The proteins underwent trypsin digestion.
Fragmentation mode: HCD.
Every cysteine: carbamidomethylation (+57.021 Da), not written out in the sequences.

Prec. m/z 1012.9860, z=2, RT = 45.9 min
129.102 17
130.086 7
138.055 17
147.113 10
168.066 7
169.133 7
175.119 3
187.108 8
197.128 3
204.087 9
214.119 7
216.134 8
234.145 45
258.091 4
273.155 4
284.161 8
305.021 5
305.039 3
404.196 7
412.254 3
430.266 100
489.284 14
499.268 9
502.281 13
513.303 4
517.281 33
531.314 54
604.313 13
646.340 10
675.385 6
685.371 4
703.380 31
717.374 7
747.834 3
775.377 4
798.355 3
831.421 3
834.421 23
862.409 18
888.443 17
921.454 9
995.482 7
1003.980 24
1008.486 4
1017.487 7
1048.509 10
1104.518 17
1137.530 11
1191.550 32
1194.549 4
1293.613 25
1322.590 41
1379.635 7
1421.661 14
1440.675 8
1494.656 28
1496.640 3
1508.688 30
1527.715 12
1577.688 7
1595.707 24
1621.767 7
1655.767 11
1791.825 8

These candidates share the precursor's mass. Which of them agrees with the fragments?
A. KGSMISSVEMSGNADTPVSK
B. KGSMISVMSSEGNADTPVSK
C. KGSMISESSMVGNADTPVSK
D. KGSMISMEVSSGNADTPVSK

B = KGSMISVMSSEGNADTPVSK. Compare the matched b and y ions: 23 for A, 31 for B, 23 for C and 23 for D.

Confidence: 0.99
Explained peaks:
- y1, 147.113
- y2, 234.145
- y4, 430.266
- y5, 531.314
- y6, 646.340
- y7, 717.374
- y8, 831.421
- y9, 888.443
- y10, 1017.487
- y11, 1104.518
- y12, 1191.550
- y13, 1322.590
- y14, 1421.661
- y15, 1508.688
- y16, 1621.767
- b3, 273.155
- b4, 404.196
- b5, 517.281
- b6, 604.313
- b7, 703.380
- b8, 834.421
- b9, 921.454
- b10, 1008.486
- b11, 1137.530
- b12, 1194.549
- b14, 1379.635
- b15, 1494.656
- b15++, 747.834
- b16, 1595.707
- b16++, 798.355
- b18, 1791.825
- y1-H2O, 129.102
- y1-NH3, 130.086
- y2-H2O, 216.134
- y4-H2O, 412.254
- y5-H2O, 513.303
- b5-H2O, 499.268
- b7-H2O, 685.371
- b16-H2O, 1577.688
- a5, 489.284
- a7, 675.385
- p-H2O++, 1003.980
- int(PV-CO), 169.133
- int(SV), 187.108
- int(PV), 197.128
- int(PVS), 284.161